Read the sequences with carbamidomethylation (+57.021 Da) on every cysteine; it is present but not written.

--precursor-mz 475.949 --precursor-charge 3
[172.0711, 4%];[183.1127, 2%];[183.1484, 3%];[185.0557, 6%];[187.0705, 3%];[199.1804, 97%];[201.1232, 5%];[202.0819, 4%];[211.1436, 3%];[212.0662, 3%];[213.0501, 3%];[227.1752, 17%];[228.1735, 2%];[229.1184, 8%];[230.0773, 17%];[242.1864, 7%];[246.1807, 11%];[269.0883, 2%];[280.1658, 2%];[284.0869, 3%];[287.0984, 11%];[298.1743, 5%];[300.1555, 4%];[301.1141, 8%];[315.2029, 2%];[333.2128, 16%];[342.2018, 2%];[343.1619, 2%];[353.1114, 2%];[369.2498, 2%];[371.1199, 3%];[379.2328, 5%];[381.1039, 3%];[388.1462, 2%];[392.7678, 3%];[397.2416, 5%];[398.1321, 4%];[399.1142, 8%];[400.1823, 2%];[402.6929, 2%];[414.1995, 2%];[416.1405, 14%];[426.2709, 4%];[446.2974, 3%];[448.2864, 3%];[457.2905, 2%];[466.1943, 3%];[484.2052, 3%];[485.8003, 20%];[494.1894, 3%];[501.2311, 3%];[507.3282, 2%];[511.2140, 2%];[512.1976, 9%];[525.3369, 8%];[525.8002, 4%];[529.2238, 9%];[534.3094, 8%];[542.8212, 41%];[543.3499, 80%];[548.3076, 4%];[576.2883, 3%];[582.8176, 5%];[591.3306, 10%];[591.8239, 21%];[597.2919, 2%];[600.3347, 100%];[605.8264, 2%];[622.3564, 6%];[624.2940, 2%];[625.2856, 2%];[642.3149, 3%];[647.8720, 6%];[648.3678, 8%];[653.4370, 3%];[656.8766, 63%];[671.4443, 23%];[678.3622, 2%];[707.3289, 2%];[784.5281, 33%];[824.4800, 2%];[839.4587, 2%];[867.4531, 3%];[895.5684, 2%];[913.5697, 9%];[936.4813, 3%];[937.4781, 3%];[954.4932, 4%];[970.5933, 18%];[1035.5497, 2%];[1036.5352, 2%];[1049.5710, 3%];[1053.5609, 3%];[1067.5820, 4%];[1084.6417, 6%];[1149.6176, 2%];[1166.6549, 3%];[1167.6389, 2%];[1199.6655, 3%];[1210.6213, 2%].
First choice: LLDNGELKPLSVK, probability 0.99
Modifications: none; Chemical formula: C64H112N16O20; Backbone bonds with an ion: 11 of 12; Protein: Co-chaperonin GroES (groES, O67942); Location: 49-61; Observed mass: 1424.825 Da; Order not shown by the fragments: V12-K13
Explained peaks:
m/z 600.33: y11(2+)
m/z 199.18: a2
m/z 543.35: y5
m/z 656.88: y12(2+)
m/z 542.82: y10(2+)
m/z 784.53: y7
m/z 671.44: y6
m/z 591.82: y11-NH3(2+)
m/z 485.80: y9(2+)
m/z 970.59: y9
m/z 227.18: b2
m/z 230.08: internal DN
m/z 333.21: y3
m/z 416.14: internal DNGE
m/z 246.18: y2
m/z 287.10: internal DNG
m/z 591.33: y11-H2O(2+)
m/z 913.57: y8
m/z 525.34: y5-H2O
m/z 534.31: y10-NH3(2+)
m/z 648.37: y12-NH3(2+)
m/z 229.12: internal LD
m/z 301.11: internal NGE
m/z 242.19: internal LK
m/z 1084.64: y10
m/z 647.87: y12-H2O(2+)
m/z 201.12: internal LS
m/z 298.17: internal PLS
m/z 397.24: internal PLSV
m/z 202.08: internal DN-CO
m/z 426.27: internal KPLS
m/z 172.07: internal NG
m/z 300.16: internal GEL
m/z 211.14: internal PL
m/z 448.29: y8-H2O(2+)
m/z 1199.67: y11
m/z 183.15: internal PL-CO
m/z 187.07: internal GE
m/z 653.44: y6-H2O
m/z 446.30: y4
m/z 392.77: y7(2+)
m/z 642.31: b6
m/z 414.20: internal NGEL
m/z 343.16: internal LDN
m/z 625.29: b6-NH3
m/z 280.17: internal PLS-H2O
m/z 183.11: internal LS-H2O
m/z 342.20: b3
m/z 315.20: y3-H2O
m/z 624.29: b6-H2O
m/z 400.18: internal LDNG
m/z 895.57: y8-H2O
m/z 457.29: y8(2+)

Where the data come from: Source species: Aquifex aeolicus. The protease used was trypsin. Data were collected with HCD fragmentation on Q Exactive.